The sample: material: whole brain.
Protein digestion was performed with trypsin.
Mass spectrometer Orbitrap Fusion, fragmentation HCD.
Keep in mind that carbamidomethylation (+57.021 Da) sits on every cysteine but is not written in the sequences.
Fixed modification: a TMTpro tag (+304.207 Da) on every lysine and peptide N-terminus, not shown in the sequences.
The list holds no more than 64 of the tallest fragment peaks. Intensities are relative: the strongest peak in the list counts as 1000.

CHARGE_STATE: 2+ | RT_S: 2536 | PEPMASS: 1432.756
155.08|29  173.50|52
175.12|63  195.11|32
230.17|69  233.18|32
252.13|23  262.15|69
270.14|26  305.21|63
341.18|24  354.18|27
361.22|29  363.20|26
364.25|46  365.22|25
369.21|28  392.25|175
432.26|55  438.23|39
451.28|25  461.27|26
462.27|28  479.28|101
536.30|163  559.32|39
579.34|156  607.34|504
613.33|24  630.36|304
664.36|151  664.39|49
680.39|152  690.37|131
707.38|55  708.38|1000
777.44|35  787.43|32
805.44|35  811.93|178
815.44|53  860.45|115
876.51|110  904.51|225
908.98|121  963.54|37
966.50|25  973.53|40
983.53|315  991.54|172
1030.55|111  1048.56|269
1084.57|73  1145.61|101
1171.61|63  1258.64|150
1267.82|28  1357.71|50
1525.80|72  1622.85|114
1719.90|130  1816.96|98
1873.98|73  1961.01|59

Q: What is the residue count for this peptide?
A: 28 residues.

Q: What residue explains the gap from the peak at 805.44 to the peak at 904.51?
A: Observed difference: 99.07. Matching residue: valine (V). Residue mass: 99.07.

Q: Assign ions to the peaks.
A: 155.08 int. GP | 175.12 y1 | 195.11 int. PP | 252.13 int. GPP | 262.15 y2 | 270.14 int. ATP | 305.21 whole tag | 341.18 int. PVSG | 354.18 int. PAGQ | 361.22 y3 | 363.20 int. PPPA | 364.25 a1 | 365.22 int. PPAV | 369.21 int. ATPV | 392.25 b1 | 432.26 y4 | 438.23 int. PVSGP | 451.28 a2 | 461.27 b2-H2O | 462.27 int. PPPAV | 479.28 b2 | 536.30 b3 | 559.32 int. PPPPAV | 579.34 a4 | 607.34 b4 | 613.33 y6-NH3 | 630.36 y6 | 680.39 a5 | 690.37 b5-H2O | 708.38 b5 | 777.44 a6 | 787.43 b6-H2O | 805.44 b6 | 811.93 y17^2 | 815.44 y8 | 860.45 y18^2 | 876.51 a7 | 904.51 b7 | 908.98 y19^2 | 963.54 a8 | 966.50 y10-NH3 | 973.53 b8-H2O | 983.53 y10 | 991.54 b8 | 1030.55 y22^2 | 1048.56 b9 | 1084.57 y11 | 1145.61 b10 | 1171.61 y12 | 1258.64 y13 | 1357.71 y14 | 1525.80 y16 | 1622.85 y17 | 1719.90 y18 | 1816.96 y19 | 1873.98 y20 | 1961.01 y21

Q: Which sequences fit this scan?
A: SSGATPVSGPPPPAVSSTPAGQPTAVSR
Confidence: 0.99
Alternative assignments: none

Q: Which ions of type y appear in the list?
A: y1, y2, y3, y4, y6, y8, y10, y11, y12, y13, y14, y16, y17, y18, y19, y20, y21 and y22.

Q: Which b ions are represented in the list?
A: b1, b2, b3, b4, b5, b6, b7, b8, b9 and b10.

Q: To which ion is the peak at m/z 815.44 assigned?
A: At m/z 815.44 the ion is y8, which denotes the last 8 residues (GQPTAVSR), charge 1+.

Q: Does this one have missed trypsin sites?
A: None present.